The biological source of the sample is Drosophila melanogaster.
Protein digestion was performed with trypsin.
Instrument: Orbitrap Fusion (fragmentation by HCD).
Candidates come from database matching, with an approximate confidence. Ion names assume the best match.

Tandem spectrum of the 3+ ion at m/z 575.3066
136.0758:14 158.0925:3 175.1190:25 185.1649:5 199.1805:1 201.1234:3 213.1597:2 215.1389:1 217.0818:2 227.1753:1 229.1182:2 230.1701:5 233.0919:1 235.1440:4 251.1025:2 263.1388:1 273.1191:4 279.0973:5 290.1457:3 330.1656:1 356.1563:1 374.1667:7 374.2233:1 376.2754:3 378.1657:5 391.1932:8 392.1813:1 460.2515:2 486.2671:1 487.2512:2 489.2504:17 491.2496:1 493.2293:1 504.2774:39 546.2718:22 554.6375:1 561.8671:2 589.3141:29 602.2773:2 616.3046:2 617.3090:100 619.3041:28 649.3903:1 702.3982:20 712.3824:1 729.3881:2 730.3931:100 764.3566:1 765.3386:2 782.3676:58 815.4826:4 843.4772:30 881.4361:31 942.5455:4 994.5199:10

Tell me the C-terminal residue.
R = arginine.

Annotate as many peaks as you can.
175.1190: y1, 290.1457: y2, 391.1932: y3, 504.2774: y4, 619.3041: y5, 782.3676: y6, 881.4361: y7, 994.5199: y8, 374.2233: b2, 489.2504: b3, 546.2718: b4, 617.3090: b5, 730.3931: b6, 843.4772: b7, 942.5455: b8, 158.0925: y1-NH3, 273.1191: y2-NH3, 374.1667: y3-NH3, 486.2671: y4-H2O, 487.2512: y4-NH3, 602.2773: y5-NH3, 764.3566: y6-H2O, 765.3386: y6-NH3, 712.3824: b6-H2O, 589.3141: a5, 702.3982: a6, 815.4826: a7, 185.1649: int(LV-CO), 199.1805: int(LL-CO), 201.1234: int(DI-CO), 213.1597: int(LV), 215.1389: int(IT), 217.0818: int(TD), 227.1753: int(LL), 229.1182: int(DI), 235.1440: int(VY-CO), 251.1025: int(YD-CO), 263.1388: int(VY), 279.0973: int(YD), 330.1656: int(DIT), 378.1657: int(VYD), 392.1813: int(YDI), 491.2496: int(LVYD), 493.2293: int(YDIT), 136.0758: immonium Y, 230.1701: cleaved tag

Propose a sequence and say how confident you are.
1. [TMT6plex]-GSDGALLVYDITDR (0.99)